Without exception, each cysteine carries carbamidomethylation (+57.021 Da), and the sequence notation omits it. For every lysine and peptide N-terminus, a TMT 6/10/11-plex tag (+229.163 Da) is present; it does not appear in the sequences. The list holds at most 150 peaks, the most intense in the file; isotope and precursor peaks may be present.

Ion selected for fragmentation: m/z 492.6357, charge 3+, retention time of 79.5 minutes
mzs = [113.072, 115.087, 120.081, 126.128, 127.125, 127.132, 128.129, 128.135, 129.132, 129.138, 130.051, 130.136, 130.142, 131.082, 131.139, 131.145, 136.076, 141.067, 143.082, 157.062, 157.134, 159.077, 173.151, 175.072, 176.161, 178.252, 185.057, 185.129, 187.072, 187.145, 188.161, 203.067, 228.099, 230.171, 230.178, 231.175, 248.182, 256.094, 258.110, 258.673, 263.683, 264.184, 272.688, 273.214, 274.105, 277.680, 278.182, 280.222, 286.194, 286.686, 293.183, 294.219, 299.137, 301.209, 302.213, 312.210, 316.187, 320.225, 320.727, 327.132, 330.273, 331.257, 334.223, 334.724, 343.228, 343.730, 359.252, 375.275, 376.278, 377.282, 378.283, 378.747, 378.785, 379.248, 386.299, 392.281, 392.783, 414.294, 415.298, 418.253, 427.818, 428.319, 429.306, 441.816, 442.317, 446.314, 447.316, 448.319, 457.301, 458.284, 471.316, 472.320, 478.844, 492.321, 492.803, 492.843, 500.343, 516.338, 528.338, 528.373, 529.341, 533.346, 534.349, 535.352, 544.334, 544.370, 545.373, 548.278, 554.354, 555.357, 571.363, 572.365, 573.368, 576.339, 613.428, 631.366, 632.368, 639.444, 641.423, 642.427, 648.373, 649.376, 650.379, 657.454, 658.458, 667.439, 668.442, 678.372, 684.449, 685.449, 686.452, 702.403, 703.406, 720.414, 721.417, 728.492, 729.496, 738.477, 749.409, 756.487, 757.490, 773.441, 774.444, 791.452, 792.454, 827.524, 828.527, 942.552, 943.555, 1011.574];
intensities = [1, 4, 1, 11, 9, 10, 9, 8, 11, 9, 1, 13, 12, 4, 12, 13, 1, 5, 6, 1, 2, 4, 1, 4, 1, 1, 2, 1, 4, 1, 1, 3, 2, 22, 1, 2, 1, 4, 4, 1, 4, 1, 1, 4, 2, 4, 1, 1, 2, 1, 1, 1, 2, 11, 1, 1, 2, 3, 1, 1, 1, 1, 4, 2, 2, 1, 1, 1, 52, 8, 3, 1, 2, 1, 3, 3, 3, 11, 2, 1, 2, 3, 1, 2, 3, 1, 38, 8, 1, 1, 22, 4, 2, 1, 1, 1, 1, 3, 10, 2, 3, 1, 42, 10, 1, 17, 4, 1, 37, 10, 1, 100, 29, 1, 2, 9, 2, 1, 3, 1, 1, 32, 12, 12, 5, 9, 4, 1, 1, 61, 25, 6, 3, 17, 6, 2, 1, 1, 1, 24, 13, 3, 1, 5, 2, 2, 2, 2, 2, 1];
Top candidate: ALGTLAADSAK
Match confidence: firm
Alternatives: none close
PTMs: only the fixed ones
Calculated mass: 1474.8761 Da
Precursor mass error: +6.2 ppm
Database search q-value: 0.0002
Assignments:
ion	m/z
AA-CO internal	115.087
reporter	126.128
reporter	127.125
reporter	127.132
reporter	128.129
reporter	128.135
reporter	129.132
reporter	129.138
reporter	130.136
reporter	130.142
GT-CO internal	131.082
reporter	131.139
reporter	131.145
GT-H2O internal	141.067
AA internal	143.082
LA-CO internal	157.134
GT internal	159.077
DS-CO internal	175.072
DS-H2O internal	185.057
LA internal	185.129
AD internal	187.072
DS internal	203.067
whole tag	230.171
whole tag iso1	231.175
ADS-H2O internal	256.094
AAD internal	258.110
y3-H2O^2	258.673
a1	273.214
ADS internal	274.105
b1	301.209
b1 iso1	302.213
y4-H2O^2	316.187
y1-NH3	359.252
y1	376.278
y1 iso1	377.282
y1 iso2	378.283
a2	386.299
b2	414.294
b2 iso1	415.298
y2-H2O	429.306
y2	447.316
y2 iso1	448.319
b3	471.316
b3 iso1	472.320
y3-H2O	516.338
y3	534.349
y3 iso1	535.352
a4	544.370
a4 iso1	545.373
b4-H2O	554.354
b4-H2O iso1	555.357
b4	572.365
b4 iso1	573.368
y4-H2O	631.366
y4-H2O iso1	632.368
y4	649.376
y4 iso1	650.379
a5	657.454
a5 iso1	658.458
b5-H2O	667.439
b5-H2O iso1	668.442
b5	685.449
b5 iso1	686.452
y5-H2O	702.403
y5-H2O iso1	703.406
y5	720.414
y5 iso1	721.417
a6	728.492
a6 iso1	729.496
b6-H2O	738.477
b6	756.487
b6 iso1	757.490
y6-H2O	773.441
y6-H2O iso1	774.444
y6	791.452
y6 iso1	792.454
b7	827.524
b7 iso1	828.527
b8	942.552
b8 iso1	943.555
b9-H2O	1011.574

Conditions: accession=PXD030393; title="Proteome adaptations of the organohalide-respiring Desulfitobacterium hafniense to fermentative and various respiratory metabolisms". Material from Desulfitobacterium hafniense DCB-2 was analysed. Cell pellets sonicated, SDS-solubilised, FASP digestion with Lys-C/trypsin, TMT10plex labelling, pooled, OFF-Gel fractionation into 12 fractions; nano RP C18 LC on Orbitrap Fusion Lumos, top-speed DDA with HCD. Sample details: strain: DCB-2; material: cells; extract: OFF-Gel peptide fraction; fraction: 07. Protease: trypsin. Tandem mass spectra were obtained on Orbitrap Fusion Lumos by means of HCD fragmentation.